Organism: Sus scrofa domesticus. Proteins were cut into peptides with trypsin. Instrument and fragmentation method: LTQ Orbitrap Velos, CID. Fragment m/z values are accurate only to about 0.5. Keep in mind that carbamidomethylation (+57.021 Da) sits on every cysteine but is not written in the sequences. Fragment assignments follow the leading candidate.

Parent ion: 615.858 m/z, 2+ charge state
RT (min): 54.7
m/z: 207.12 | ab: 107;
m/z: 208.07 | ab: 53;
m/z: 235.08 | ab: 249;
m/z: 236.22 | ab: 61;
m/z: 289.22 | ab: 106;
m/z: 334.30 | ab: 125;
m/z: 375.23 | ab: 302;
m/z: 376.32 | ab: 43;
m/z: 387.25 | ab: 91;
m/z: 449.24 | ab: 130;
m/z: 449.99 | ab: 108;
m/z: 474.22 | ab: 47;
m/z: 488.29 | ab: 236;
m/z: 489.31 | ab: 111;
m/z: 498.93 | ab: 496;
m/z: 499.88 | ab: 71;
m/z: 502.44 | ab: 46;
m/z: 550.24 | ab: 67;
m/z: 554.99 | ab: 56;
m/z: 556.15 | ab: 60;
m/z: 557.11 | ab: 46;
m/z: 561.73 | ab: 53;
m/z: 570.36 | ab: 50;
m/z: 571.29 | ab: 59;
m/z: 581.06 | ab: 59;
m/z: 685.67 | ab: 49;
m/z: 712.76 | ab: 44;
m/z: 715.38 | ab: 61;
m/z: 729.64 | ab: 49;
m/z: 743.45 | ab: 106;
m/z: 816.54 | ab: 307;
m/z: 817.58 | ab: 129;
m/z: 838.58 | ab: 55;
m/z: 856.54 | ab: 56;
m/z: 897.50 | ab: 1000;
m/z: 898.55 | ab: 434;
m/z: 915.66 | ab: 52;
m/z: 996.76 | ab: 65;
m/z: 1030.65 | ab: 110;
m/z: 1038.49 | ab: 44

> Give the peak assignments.
375.23 = y3; 488.29 = y4; 729.64 = y6; 816.54 = y7; 915.66 = y8; 1030.65 = y9; 743.45 = b7; 856.54 = b8; 449.24 = y8-H2O 2+; 838.58 = b8-H2O; 387.25 = a4; 474.22 = a5; 715.38 = a7; 376.32 = y3 iso1; 817.58 = y7 iso1

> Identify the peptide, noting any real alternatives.
LSDVSQIITVR (prob. 99%)

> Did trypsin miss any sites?
There are none.